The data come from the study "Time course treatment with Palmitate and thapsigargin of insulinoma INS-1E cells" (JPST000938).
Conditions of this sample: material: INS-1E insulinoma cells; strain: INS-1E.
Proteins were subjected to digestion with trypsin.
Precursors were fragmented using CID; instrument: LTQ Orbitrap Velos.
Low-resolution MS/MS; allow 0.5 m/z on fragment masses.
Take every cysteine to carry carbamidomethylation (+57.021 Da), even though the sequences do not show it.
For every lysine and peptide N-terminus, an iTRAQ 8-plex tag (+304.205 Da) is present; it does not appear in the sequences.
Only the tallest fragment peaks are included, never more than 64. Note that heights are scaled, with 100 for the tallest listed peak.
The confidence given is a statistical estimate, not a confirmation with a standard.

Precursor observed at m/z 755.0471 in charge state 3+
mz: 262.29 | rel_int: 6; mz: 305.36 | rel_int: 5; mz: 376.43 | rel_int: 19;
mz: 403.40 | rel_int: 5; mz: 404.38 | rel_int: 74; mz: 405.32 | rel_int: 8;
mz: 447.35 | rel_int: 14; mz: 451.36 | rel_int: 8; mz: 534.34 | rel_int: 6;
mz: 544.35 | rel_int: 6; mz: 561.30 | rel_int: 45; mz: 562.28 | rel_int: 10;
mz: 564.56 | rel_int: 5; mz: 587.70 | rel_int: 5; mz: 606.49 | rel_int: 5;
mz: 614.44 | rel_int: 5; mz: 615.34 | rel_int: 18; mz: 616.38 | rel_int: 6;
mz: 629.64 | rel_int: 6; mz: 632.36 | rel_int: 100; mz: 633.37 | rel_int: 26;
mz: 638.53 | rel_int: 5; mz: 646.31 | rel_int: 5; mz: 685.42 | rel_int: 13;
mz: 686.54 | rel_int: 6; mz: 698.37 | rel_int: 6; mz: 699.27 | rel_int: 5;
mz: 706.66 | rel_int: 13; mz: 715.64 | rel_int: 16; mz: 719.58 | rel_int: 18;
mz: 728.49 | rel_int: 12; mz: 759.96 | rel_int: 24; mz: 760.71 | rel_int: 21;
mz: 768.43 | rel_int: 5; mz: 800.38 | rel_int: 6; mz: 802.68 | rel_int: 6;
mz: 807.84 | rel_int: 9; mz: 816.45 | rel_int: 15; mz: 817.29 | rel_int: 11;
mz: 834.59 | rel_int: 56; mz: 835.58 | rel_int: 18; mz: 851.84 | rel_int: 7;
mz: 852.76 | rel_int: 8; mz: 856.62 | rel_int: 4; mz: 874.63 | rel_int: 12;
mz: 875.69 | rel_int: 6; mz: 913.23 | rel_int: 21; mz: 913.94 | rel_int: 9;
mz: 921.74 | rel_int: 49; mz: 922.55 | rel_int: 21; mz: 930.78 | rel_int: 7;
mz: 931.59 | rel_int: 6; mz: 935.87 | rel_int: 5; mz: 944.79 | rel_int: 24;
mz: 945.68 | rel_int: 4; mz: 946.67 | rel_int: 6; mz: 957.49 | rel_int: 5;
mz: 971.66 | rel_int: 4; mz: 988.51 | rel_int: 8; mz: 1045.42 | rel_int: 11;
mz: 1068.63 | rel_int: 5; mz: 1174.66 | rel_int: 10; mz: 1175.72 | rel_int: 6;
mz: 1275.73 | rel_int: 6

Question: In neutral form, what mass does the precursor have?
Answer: The expression (m/z − 1.00728) × 3 evaluates to 2262.119 Da.

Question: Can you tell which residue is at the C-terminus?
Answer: R, that is, arginine.

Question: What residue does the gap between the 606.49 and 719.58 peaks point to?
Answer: Taking the difference yields 113.09, in agreement with leucine or isoleucine (L/I), residue mass 113.08.

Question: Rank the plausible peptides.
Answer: VW(+15.99)LDPNETNEIANANSR
Assignment confidence: high
Could also be: none found

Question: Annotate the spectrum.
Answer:
m/z 262.29: y2
m/z 447.35: y4
m/z 561.30: y5
m/z 632.36: y6
m/z 874.63: y8
m/z 988.51: y9
m/z 715.64: y13++
m/z 404.38: b1
m/z 606.49: b2
m/z 719.58: b3
m/z 834.59: b4
m/z 1174.66: b7
m/z 1275.73: b8
m/z 638.53: b8++
m/z 759.96: b10++
m/z 816.45: b11++
m/z 944.79: b14++
m/z 1045.42: b16++
m/z 544.35: y5-NH3
m/z 614.44: y6-H2O
m/z 615.34: y6-NH3
m/z 728.49: y7-NH3
m/z 706.66: y13-H2O++
m/z 921.74: y16-H2O++
m/z 376.43: a1 or y3
m/z 405.32: b1 isotope
m/z 562.28: y5 isotope
m/z 616.38: y6-NH3 isotope
m/z 633.37: y6 isotope
m/z 835.58: b4 isotope
m/z 875.69: y8 isotope
m/z 1175.72: b7 isotope

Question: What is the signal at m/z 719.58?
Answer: The annotation at m/z 719.58 is b3, which stands for the first 3 residues (VWL), charge 1+.

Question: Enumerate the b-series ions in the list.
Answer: b1, b2, b3, b4, b7, b8, b10, b11, b14 and b16.

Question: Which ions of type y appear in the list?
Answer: y2, y4, y5, y6, y8, y9 and y13.